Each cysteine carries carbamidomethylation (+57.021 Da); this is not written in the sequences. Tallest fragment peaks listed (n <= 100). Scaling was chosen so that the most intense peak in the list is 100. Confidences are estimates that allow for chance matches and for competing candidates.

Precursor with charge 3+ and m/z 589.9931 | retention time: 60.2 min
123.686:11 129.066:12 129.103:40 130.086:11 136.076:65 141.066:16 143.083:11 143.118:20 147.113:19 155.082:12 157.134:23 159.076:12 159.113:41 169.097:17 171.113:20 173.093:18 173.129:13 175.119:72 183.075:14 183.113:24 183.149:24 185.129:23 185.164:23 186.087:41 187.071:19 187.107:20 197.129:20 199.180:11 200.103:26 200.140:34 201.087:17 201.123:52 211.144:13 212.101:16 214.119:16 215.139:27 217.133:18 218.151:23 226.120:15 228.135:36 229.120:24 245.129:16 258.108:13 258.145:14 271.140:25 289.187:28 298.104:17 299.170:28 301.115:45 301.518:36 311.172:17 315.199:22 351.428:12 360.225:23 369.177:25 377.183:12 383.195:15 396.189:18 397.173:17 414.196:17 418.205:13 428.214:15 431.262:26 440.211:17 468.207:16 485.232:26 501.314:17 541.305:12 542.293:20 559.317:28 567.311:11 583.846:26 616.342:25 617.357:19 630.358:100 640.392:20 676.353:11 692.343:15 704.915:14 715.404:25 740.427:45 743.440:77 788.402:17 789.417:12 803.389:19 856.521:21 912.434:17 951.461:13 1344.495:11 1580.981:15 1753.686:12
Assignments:
- y1-H2O, 129.103
- y1-NH3, 130.086
- y1, 147.113
- a2, 159.076
- b2, 187.071
- y2-H2O, 200.140
- y2-NH3, 201.123
- int(AAA), 214.119
- y2, 218.151
- int(AQA), 271.140
- y3, 289.187
- int(NLA), 299.170
- b3, 301.115
- y4, 360.225
- b4-H2O, 396.189
- b4-NH3, 397.173
- b4, 414.196
- int(IGQE), 428.214
- y5, 431.262
- b5-NH3, 468.207
- b5, 485.232
- y6-NH3, 542.293
- y6, 559.317
- y7, 630.358
- y8, 743.440
- y9, 856.521
- b9, 912.434
Leading candidate: ADNLAIGQELLAQAAAAK
Reliability: near certain, 99%
Elemental formula: C76H130N22O26 | Monoisotopic mass: 1766.9527 Da | Precursor error: +2.7 ppm | Explained intensity: 37% | Bonds covered: 13 of 17 | Observed mass: 1766.957 Da | Cleavage: one end was not made by the enzyme | Order taken from the database: A1-D2, I6-E9

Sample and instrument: The analysed material came from Streptomyces peucetius subsp. caesius. Proteolytic enzyme: trypsin. Spectra from Q Exactive HF, fragmentation method HCD.